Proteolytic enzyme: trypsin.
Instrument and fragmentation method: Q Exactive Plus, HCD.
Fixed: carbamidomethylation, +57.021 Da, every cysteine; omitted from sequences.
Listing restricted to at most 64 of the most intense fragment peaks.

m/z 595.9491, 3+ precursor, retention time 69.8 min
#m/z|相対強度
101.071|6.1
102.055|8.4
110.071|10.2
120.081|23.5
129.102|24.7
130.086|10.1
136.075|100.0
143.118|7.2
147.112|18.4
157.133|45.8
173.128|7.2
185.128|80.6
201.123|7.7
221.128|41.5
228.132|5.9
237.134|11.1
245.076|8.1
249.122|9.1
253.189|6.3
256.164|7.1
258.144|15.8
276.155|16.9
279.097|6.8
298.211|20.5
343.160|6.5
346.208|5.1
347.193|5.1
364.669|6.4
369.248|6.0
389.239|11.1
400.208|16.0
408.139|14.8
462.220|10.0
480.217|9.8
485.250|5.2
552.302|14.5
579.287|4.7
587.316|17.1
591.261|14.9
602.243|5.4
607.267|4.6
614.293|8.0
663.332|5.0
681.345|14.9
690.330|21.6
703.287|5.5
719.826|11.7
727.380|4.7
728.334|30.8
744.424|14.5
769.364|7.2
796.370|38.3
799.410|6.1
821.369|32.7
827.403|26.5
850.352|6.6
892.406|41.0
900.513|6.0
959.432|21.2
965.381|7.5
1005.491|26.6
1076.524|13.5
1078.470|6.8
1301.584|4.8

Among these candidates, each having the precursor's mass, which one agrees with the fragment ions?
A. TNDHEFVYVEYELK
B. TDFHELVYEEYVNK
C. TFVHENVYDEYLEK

Option C. How many b and y ions match? 4 for A, 1 for B and 17 for C.

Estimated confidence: 99%
Fragment assignments:
y1 147.112
y2 276.155
y3 389.239
y4 552.302
y5 681.345
y6 796.370
y7 959.432
y7²⁺ 480.217
y10 1301.584
y11²⁺ 719.826
y12²⁺ 769.364
b2 249.122
b4 485.250
b5 614.293
b6 728.334
b6²⁺ 364.669
b7 827.403
y1-H2O 129.102
y1-NH3 130.086
y2-H2O 258.144
y5-H2O 663.332
a2 221.128
a7 799.410
internal-VH 237.134
internal-DE 245.076
internal-YD 279.097
internal-ENV 343.160
internal-YDE 408.139
imm. E 102.055
imm. H 110.071
imm. F 120.081
imm. Y 136.075
Likely co-fragmented peptide: IALAMVEDAEK/2 at m/z 595.31, with b2 185.128, b3 298.211, y3 347.193, b4 369.248, y4 462.220, y5 591.261, y6 690.330, y7 821.369, y8 892.406, y9 1005.491, y10 1076.524